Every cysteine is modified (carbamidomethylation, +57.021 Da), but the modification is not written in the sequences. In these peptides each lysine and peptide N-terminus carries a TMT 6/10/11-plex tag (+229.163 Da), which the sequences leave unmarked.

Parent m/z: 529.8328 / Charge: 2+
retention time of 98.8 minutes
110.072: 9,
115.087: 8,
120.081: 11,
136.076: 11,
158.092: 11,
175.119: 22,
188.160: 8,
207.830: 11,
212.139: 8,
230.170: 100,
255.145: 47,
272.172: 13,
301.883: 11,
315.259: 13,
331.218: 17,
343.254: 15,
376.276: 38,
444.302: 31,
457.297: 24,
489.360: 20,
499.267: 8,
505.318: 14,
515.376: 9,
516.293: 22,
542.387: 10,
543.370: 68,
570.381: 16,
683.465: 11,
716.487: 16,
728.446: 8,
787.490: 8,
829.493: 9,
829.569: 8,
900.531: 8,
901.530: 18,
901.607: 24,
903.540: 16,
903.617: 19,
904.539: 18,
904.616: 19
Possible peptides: {"TLVPFPR": 0.95}
Formula: C48[13C]4H84N11[15N]O11
Backbone bonds with an ion: 5 of 6
Precursor neutral mass: 1057.651 Da
Residues the ladder does not order: P4-F5
Matched peaks: 175.119 y(1), 272.172 y(2), 516.293 y(4), 728.446 y(6), 331.218 b(1), 444.302 b(2), 543.370 b(3), 787.490 b(5), 158.092 y(1)-NH3, 255.145 y(2)-NH3, 499.267 y(4)-NH3, 515.376 a(3), 120.081 immonium F, 230.170 cleaved tag

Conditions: The sample is from Mus musculus. Conditions of this sample: material: heart; mixed conditions: sexes and strains or genotypes in one TMT set; fraction: 3. Proteins were cut into peptides with trypsin. MS2 spectra: HCD, acquired on Q Exactive HF.